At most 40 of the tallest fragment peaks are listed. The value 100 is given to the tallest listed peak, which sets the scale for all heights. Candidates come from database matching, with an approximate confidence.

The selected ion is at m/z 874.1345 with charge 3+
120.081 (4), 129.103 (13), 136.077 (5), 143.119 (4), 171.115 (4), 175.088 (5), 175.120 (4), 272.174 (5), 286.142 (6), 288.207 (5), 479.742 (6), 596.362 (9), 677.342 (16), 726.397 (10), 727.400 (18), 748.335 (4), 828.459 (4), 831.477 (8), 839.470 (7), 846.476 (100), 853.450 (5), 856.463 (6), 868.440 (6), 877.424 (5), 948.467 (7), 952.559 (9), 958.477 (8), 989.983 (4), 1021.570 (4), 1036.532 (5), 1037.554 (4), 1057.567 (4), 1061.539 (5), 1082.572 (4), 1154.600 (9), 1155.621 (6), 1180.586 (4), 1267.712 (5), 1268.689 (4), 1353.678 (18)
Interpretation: IKGTNPDLIW[+15.9949]LPGYYNDDGLIVK
Match confidence: toss-up, 40%
Other candidates: anything else [toss-up, 60%]
Peak labels:
120.081 4 n/a
129.103 13 y1-18
136.077 5 immonium Y
143.119 4 n/a
171.115 4 n/a
175.088 5 n/a
175.120 4 n/a
272.174 5 n/a
286.142 6 internal DGL
288.207 5 n/a
479.742 6 n/a
596.362 9 n/a
677.342 16 y12(2+)
726.397 10 n/a
727.400 18 n/a
748.335 4 n/a
828.459 4 n/a
831.477 8 n/a
839.470 7 b8
846.476 100 n/a
853.450 5 n/a
856.463 6 y8-17
868.440 6 precursor-17(3+)
877.424 5 n/a
948.467 7 n/a
952.559 9 b9
958.477 8 n/a
989.983 4 n/a
1021.570 4 n/a
1036.532 5 y9
1037.554 4 n/a
1057.567 4 n/a
1061.539 5 n/a
1082.572 4 n/a
1154.600 9 b10
1155.621 6 n/a
1180.586 4 n/a
1267.712 5 b11
1268.689 4 n/a
1353.678 18 y12

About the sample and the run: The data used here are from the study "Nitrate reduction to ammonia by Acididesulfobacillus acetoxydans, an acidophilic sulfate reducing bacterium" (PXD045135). Sampled organism(s): Acididesulfobacillus acetoxydans. Conditions of this sample: strain: DSM 29876; material: cells; medium: anoxic basal medium with glycerol and yeast extract; time: mid-exponential phase; treatment: sulfate as electron acceptor (20 mM sulfate). Proteins were subjected to digestion with trypsin. Instrument used: Orbitrap Exploris 480. Fragmentation used: HCD.